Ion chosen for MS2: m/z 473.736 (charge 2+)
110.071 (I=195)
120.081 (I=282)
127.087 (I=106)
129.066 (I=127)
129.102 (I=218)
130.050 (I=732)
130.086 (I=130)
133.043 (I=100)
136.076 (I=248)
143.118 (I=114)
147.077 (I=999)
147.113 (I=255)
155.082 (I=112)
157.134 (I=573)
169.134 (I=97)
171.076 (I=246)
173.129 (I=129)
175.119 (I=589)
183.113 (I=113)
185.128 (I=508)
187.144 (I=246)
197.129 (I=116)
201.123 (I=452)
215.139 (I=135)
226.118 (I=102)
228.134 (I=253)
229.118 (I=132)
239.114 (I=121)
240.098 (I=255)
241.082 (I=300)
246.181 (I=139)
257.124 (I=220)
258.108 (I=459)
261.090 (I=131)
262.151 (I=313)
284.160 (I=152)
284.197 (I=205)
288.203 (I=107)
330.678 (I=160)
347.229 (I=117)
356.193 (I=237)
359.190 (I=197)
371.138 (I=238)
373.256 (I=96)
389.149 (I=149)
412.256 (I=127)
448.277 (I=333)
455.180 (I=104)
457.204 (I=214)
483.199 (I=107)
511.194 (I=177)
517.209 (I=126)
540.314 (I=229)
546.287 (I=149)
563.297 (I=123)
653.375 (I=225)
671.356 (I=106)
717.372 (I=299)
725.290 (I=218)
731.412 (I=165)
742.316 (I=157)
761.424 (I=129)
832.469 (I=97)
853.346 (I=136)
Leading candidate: ALVQQMEQ
Confidence in the match: 99%
PTMs: none | Molecular formula: C39H67N11O14S | Calculated mass: 945.4590 Da | Explained intensity: 32% | Backbone bonds with an ion: 6 of 7 | From protein: Apolipoprotein A-IV (APOA4, P06727) | Position in protein: 317-324 | Organism: Homo sapiens | Neutral mass: 945.457 Da | Cleavage: one end was not made by the enzyme | Residues whose order the peaks leave open: A1-L2
Identified fragments: 147.077 y1, 185.128 b2, 284.197 b3, 412.256 b4, 540.314 b5, 671.356 b6, 129.066 y1-H2O, 130.050 y1-NH3, 258.108 y2-H2O, 389.149 y3-H2O, 517.209 y4-H2O, 157.134 a2, 356.193 int VQQ

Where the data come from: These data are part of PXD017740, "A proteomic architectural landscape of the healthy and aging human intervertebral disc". Species of origin: Homo sapiens. Spatial proteomics of human lumbar intervertebral discs from a young and an aged cadaver, sampling 11 locations (outer and inner annulus fibrosus, nucleus pulposus and transition zone) across three disc levels to build a reference proteome and describe age-related changes. Conditions of this sample: material: intervertebral disc; extract: 4M guanidine hydrochloride extract, tryptic peptides; fraction: high pH reversed-phase fraction 2. Protein digestion was performed with trypsin. MS/MS on Orbitrap Fusion Lumos, fragmentation by HCD.